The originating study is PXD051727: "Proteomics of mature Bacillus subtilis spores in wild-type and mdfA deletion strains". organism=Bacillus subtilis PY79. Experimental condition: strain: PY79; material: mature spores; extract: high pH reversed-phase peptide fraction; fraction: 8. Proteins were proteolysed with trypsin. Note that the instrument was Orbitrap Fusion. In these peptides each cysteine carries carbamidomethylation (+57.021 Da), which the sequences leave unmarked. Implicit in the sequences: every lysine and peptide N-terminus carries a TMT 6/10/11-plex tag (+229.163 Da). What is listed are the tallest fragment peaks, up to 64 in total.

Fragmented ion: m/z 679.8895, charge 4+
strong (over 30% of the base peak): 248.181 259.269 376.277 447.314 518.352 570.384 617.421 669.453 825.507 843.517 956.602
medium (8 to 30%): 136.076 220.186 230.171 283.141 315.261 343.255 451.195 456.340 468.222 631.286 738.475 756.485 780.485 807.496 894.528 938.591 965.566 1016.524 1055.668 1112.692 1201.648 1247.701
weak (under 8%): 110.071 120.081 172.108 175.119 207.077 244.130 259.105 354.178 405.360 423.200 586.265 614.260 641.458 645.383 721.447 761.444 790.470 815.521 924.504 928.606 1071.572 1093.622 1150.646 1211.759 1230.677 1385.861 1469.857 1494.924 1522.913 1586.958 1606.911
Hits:
#1 IINVSSIVGVSGNPGQANYVAAK (very strong)
Chemical formula: C115[13C]8H204N30[15N]2O36; Mass error: -1.3 ppm; Matched intensity: 73%; Bonds covered: 20 of 22; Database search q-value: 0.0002; Neutral mass: 2715.529 Da
Ions assigned: {"136.076": "immonium Y", "230.171": "tag ion", "244.130": "internal GVS", "259.105": "internal SGN", "283.141": "internal PGQ", "315.261": "a1", "343.255": "b1", "354.178": "internal PGQA", "376.277": "y1", "447.314": "y2", "456.340": "b2", "468.222": "internal PGQAN", "518.352": "y3", "570.384": "b3", "617.421": "y4", "631.286": "internal PGQANY", "641.458": "a4", "669.453": "b4", "738.475": "b5-H2O", "756.485": "b5", "780.485": "y5", "815.521": "a6", "825.507": "b6-H2O", "843.517": "b6", "894.528": "y6", "928.606": "a7", "938.591": "b7-H2O", "956.602": "b7", "965.566": "y7", "1055.668": "b8", "1093.622": "y8", "1112.692": "b9", "1150.646": "y9", "1211.759": "b10", "1230.677": "y10-NH3", "1247.701": "y10", "1469.857": "b13", "1606.911": "b15-NH3"}